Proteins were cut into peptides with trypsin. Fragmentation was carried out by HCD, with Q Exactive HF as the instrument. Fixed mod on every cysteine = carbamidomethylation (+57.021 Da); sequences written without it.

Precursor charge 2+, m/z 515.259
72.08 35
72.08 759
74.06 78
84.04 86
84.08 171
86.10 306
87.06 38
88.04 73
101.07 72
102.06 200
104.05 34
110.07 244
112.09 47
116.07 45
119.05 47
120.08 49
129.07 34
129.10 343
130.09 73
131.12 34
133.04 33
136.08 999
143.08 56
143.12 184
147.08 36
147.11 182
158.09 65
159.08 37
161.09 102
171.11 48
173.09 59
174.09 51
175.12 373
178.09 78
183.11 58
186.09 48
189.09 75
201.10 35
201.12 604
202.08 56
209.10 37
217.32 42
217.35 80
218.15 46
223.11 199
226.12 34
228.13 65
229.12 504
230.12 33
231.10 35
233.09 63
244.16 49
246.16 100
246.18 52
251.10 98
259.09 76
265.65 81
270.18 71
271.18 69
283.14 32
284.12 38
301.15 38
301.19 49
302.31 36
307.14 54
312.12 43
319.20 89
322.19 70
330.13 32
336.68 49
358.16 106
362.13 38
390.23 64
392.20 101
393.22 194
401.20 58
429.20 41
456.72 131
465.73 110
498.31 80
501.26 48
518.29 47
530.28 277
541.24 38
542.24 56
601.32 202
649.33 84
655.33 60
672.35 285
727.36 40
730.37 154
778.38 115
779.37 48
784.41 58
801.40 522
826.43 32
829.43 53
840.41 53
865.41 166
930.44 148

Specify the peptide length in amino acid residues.
9 residues in total.

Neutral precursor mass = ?
Neutral mass = 2 × (m/z − 1.00728) = 1028.503 Da.

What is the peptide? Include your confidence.
1. VEEAAHAFR: secure

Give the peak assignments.
  72.08 immonium V
  84.04 immonium E-H2O
  102.06 immonium E
  110.07 immonium H
  112.09 immonium R-NH3
  120.08 immonium F
  143.08 int. AA
  158.09 y(1)-NH3+
  175.12 y(1)+
  201.12 a(2)+
  209.10 int. AH
  229.12 b(2)+
  231.10 int. EE-CO
  259.09 int. EE
  265.65 y(4)++
  312.12 int. EEA-H2O
  322.19 y(2)+
  330.13 int. EEA
  336.68 y(6)++
  358.16 b(3)+
  392.20 y(7)-H2O++
  393.22 y(3)+
  401.20 y(7)++
  429.20 b(4)+
  456.72 y(8)-H2O++
  465.73 y(8)++
  530.28 y(4)+
  601.32 y(5)+
  655.33 y(6)-NH3+
  672.35 y(6)+
  801.40 y(7)+
  930.44 y(8)+
Likely co-fragmented peptide: YSEMQATAK/2 at m/z 514.74, with y(1)+ 147.11, y(2)+ 218.15, b(2)+ 251.10, y(3)+ 319.20, y(4)+ 390.23, y(5)+ 518.29, y(6)+ 649.33, y(8)+ 865.41